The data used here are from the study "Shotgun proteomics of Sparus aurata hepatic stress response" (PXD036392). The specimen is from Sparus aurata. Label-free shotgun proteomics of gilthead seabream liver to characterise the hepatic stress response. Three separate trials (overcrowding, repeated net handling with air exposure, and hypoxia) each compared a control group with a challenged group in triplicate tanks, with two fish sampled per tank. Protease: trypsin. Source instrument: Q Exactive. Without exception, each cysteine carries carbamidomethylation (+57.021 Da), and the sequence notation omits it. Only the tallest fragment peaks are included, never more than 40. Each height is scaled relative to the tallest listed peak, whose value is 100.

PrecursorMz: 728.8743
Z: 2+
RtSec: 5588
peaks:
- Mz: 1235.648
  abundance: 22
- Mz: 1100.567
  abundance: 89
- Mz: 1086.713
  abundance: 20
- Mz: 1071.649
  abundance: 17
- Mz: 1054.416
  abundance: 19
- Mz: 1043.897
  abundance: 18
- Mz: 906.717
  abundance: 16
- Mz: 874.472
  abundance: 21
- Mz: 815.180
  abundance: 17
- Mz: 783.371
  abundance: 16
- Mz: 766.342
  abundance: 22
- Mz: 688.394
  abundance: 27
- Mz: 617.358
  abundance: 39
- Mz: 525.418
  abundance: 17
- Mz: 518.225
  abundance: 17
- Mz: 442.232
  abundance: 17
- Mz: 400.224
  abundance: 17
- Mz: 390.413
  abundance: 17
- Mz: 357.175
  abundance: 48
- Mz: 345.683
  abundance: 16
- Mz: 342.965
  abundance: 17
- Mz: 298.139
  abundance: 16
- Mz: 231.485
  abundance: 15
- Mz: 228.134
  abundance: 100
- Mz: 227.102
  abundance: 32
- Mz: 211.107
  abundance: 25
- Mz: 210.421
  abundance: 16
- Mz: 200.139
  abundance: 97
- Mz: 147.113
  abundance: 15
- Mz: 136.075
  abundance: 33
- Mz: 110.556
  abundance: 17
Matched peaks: 147.113 = y1 | 200.139 = a2 | 211.107 = b2-NH3 | 227.102 = internal-EP | 228.134 = b2 | 357.175 = b3 | 617.358 = y7 | 688.394 = y8 | 874.472 = y9 | 1100.567 = y11
Assignment: NLEPEWAAAASAVK (90%)
Modified residues: none
Molecular formula: C65H101N17O21
Mass error: -1.2 ppm
Explained intensity: 56%
Backbone bonds with an ion: 6 of 13
Source protein: Protein disulfide-isomerase A6 (PDIA6, A0A671WDS1)
Protein positions: 200-213
Species: Sparus aurata
Observed mass: 1455.734 Da
Residues the ladder does not order: N1-L2, P4-E5, A8-V13